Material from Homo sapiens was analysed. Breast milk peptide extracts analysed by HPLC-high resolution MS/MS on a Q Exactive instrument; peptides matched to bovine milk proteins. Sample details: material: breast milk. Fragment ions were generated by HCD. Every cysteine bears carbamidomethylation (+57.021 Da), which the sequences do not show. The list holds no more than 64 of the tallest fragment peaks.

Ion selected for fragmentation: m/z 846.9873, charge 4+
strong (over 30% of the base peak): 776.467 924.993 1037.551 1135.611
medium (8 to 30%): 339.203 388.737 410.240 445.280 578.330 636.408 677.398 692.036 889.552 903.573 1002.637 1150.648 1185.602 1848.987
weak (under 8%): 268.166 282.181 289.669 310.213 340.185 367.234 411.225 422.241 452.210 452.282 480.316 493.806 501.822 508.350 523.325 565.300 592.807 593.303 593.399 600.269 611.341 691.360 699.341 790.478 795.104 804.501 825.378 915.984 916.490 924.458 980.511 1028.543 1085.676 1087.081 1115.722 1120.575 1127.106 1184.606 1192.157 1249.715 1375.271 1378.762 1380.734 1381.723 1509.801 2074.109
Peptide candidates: {"ILPLAQPAVVLPVPQPEIMEVPKAKDTVYTK": 0.99}
Modified residues: none; Elemental formula: C158H262N36O43S; Precursor error: +1.7 ppm; Explained intensity: 70%; Backbone bonds with an ion: 15 of 30; Observed mass: 3383.920 Da; Order not shown by the fragments: I1-A5, P7-A8, P14-Q15, P16-I18, P22-D26, T27-V28, Y29-K31
Peak labels:
  268.166 int PAV
  282.181 int PLA
  310.213 int VLP
  340.185 int PEI
  367.234 int PAVV
  410.240 int PLAQ
  411.225 y3
  422.241 int PVPQ
  480.316 int PAVVL
  508.350 b5
  565.300 int PQPEI
  578.330 int PLAQPA
  600.269 int PEIME
  611.341 y5
  636.408 b6
  692.036 y18(3+)
  699.341 int PEIMEV
  795.104 y21(3+)
  804.501 b8
  903.573 b9
  915.984 y16-18(2+)
  916.490 y16-17(2+)
  924.993 y16(2+)
  980.511 y17-17(2+)
  1002.637 b10
  1028.543 y18-18(2+)
  1037.551 y18(2+)
  1087.081 y19(2+)
  1115.722 b11
  1127.106 y20-17(2+)
  1135.611 y20(2+)
  1150.648 y10
  1192.157 y21(2+)
  1249.715 y11
  1375.271 y25(2+)
  1378.762 y12
  1509.801 y13
  1848.987 y16
  2074.109 y18